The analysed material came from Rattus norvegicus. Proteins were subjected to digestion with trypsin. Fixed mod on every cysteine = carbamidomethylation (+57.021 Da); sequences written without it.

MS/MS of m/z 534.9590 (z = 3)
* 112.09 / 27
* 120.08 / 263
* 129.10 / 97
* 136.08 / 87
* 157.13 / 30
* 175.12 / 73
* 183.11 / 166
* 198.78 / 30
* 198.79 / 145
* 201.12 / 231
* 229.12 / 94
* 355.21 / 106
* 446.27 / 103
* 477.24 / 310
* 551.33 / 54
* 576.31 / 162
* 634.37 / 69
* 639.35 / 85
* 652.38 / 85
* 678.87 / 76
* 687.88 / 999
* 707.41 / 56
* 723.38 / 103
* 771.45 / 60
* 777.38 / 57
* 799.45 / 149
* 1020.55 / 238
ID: LDPTRPVTFVSNTR
Reliability: 99%
Alternative assignments: none close
Modified residues: none | Formula: C70H115N21O22 | Explained intensity: 73% | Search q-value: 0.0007 | From protein: Beta-glucuronidase (Gusb, P06760) | Protein positions: 469-482 | Organism: Rattus norvegicus | Precursor neutral mass: 1601.855 Da | Peptide ends: one end was not made by the enzyme | Order not shown by the fragments: L1-D2, T4-R5, P6-T8, S11-T13
Marked peaks:
Imm-R-NH3	112.09
Imm-F	120.08
y1	175.12
a2	201.12
b2	229.12
int PTR	355.21
y4	477.24
int PTRPV	551.33
y5	576.31
y11²⁺	639.35
int PTRPVT	652.38
y12-H2O²⁺	678.87
y12²⁺	687.88
y6	723.38
y9	1020.55